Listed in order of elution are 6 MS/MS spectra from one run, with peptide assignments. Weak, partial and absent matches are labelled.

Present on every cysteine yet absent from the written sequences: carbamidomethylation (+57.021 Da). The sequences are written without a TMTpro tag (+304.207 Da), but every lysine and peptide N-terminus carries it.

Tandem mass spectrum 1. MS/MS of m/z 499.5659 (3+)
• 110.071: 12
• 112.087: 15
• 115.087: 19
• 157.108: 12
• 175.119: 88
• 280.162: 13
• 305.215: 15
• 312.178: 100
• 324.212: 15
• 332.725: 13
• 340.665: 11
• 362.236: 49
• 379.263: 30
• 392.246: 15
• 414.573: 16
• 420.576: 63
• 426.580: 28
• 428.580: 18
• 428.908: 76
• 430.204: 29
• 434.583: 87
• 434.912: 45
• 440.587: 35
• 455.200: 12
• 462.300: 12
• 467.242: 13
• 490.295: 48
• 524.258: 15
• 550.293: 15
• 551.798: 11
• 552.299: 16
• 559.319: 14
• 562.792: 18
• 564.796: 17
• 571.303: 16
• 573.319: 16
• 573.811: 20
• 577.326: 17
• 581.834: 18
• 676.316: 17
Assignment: GQSQTS[Phospho]PDHR [0.75]; else GQSQT[Phospho]SPDHR [0.20]
Protein match: Serine/arginine repetitive matrix protein 2 (SRRM2, Q9UQ35); Neutral mass: 1495.676 Da
Peak assignments (top candidate): imm. H at 110.071 | imm. R-NH3 at 112.087 | y1-H2O at 157.108 | y1 at 175.119 | tag ion at 305.215 | y2 at 312.178 | b1 at 362.236 | a2 at 462.300 | b2 at 490.295 | y4 at 524.258 | b3-H2O at 559.319 | b3 at 577.326

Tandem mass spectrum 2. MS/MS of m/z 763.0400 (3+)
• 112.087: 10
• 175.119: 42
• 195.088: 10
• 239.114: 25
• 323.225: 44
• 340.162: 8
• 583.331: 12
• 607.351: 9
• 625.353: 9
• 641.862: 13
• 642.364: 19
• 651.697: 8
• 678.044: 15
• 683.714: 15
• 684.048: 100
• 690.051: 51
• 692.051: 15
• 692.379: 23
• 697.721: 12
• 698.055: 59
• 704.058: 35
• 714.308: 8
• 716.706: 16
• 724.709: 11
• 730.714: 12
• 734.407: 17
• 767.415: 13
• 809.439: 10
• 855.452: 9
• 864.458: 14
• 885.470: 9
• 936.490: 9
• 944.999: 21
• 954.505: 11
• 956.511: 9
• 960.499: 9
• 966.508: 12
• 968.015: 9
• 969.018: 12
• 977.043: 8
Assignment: THTTALAGRS[Phospho]PS[Phospho]PASGRR [0.20]; else THTTALAGRS[Phospho]PSPAS[Phospho]GRR [0.20]; else T[Phospho]HTTALAGRSPSPAS[Phospho]GRR [0.05]
Neutral mass: 2286.098 Da
Peak assignments (top candidate): imm. R-NH3 at 112.087 | y1 at 175.119 | b9^2 at 607.351 | y6-H2O at 625.353 | b10-H3PO4^2 at 641.862 | b10-H3PO4^2 13C at 642.364 | y8-H3PO4 at 809.439

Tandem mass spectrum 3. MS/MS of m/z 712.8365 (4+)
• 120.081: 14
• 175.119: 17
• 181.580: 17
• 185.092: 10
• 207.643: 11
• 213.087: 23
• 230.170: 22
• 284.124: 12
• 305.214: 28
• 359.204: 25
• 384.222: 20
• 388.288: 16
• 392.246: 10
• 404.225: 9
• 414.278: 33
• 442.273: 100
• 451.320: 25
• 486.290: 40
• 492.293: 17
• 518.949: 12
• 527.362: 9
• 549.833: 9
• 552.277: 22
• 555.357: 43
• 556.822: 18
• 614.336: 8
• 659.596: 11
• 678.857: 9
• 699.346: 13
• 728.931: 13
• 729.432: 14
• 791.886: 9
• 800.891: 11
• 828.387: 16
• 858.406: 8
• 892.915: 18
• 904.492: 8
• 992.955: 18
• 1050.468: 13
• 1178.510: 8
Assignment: SCFESS[Phospho]PDPELKSRT[Phospho]PSR [0.50]; else SCFESS[Phospho]PDPELKS[Phospho]RTPSR [0.15]; else SCFES[Phospho]SPDPELKSRT[Phospho]PSR [0.15]
Neutral mass: 2847.317 Da
Peak assignments (top candidate): imm. F at 120.081 | y1 at 175.119 | tag ion at 305.214 | y3 at 359.204 | b1 at 392.246 | y10^3 at 518.949 | b2 at 552.277 | b3 at 699.346 | y10-H3PO4^2 at 728.931 | y10-H3PO4^2 13C at 729.432 | b4 at 828.387

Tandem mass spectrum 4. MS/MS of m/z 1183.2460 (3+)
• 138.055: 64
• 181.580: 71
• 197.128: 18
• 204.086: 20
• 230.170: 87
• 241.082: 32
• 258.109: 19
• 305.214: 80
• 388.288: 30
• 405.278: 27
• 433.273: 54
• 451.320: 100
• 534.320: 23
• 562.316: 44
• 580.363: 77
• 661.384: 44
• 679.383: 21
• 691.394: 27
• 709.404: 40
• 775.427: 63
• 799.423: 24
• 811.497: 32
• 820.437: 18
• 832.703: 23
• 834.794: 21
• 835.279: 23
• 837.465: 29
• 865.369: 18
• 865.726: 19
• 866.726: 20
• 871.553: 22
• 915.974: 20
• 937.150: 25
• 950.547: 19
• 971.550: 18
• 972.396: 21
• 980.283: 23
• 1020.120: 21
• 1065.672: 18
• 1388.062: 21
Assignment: QEVNPVRQEIES[Phospho]ETTSEEQIQEEK [0.25]; else QEVNPVRQEIESETTS[Phospho]EEQIQEEK [0.25]; else QEVNPVRQEIESETT[Phospho]SEEQIQEEK [0.20]; else QEVNPVRQEIESET[Phospho]TSEEQIQEEK [0.15]
Protein match: Versican core protein (VCAN, P13611); Neutral mass: 3546.716 Da
Peak assignments (top candidate): int(PV) at 197.128 | int(QE) at 258.109 | tag ion at 305.214 | a1 at 405.278 | b1 at 433.273 | y1 at 451.320 | a2 at 534.320 | b2 at 562.316 | y2 at 580.363 | b3 at 661.384 | y3-H2O at 691.394 | y3 at 709.404 | b4 at 775.427 | y4-NH3 at 820.437 | y4 at 837.465 | y5 at 950.547 | b6 at 971.550

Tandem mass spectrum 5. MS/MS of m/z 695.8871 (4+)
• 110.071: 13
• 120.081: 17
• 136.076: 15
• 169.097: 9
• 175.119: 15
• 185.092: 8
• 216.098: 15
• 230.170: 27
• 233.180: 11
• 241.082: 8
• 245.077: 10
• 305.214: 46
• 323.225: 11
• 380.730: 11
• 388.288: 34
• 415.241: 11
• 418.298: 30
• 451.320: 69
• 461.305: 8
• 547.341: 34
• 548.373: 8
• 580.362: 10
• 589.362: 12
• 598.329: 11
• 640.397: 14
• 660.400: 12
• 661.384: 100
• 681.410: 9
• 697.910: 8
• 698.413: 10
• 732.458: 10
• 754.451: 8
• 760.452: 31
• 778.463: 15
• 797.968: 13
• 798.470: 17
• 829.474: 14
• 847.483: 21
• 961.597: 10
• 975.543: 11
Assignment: LENVSQLSLDKS[Phospho]PTEK [0.99]
Protein match: Poly(ADP-ribose) glycohydrolase (PARG, Q86W56); Neutral mass: 2779.519 Da
Peak assignments: int(SQ) at 216.098 | tag ion at 305.214 | y4-H2O^2 at 380.730 | b1 at 418.298 | y1 at 451.320 | b2 at 547.341 | y2 at 580.362 | y6-H3PO4^2 at 640.397 | b3 at 661.384 | y3 at 681.410 | y7-H3PO4^2 at 697.910 | y7-H3PO4^2 13C at 698.413 | a4 at 732.458 | y8-H3PO4^2 at 754.451 | b4 at 760.452 | y4 at 778.463 | y9-H3PO4^2 at 797.968 | y9-H3PO4^2 13C at 798.470 | b5-H2O at 829.474 | b5 at 847.483 | b6 at 975.543

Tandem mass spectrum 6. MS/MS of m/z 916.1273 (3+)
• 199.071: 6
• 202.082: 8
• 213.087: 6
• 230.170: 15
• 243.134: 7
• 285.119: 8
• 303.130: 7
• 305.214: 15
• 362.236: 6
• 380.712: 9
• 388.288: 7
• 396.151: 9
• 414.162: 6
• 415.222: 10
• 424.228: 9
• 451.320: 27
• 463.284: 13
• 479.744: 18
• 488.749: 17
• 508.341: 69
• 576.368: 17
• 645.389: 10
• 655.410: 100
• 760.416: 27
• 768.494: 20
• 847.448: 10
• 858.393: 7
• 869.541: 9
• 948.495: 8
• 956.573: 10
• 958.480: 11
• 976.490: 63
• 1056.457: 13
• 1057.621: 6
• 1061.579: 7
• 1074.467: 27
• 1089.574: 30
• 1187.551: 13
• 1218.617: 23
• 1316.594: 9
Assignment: GTLS[Phospho]DSEIETNSATSTIFGK [0.99]
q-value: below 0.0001; Protein match: MAP kinase-activating death domain protein (MADD, Q8WXG6); Neutral mass: 2745.360 Da
Peak assignments: int(NS) at 202.082 | int(EI) at 243.134 | int(TNS-H2O) at 285.119 | int(TNS) at 303.130 | tag ion at 305.214 | b1 at 362.236 | y1 at 451.320 | b2 at 463.284 | y2 at 508.341 | b3 at 576.368 | b4-H3PO4 at 645.389 | y3 at 655.410 | b5-H3PO4 at 760.416 | y4 at 768.494 | b6-H3PO4 at 847.448 | b5 at 858.393 | y5 at 869.541 | y6 at 956.573 | b7-H3PO4 at 976.490 | b7-H2O at 1056.457 | y7 at 1057.621 | b7 at 1074.467 | b8-H3PO4 at 1089.574 | b8 at 1187.551 | b9-H3PO4 at 1218.617 | b9 at 1316.594

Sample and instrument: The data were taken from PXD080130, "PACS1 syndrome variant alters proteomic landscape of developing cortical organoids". Sample species: Homo sapiens. The sample: material: cortical organoids. Peptides were produced with trypsin as the protease. Setup: Orbitrap Fusion Lumos, HCD.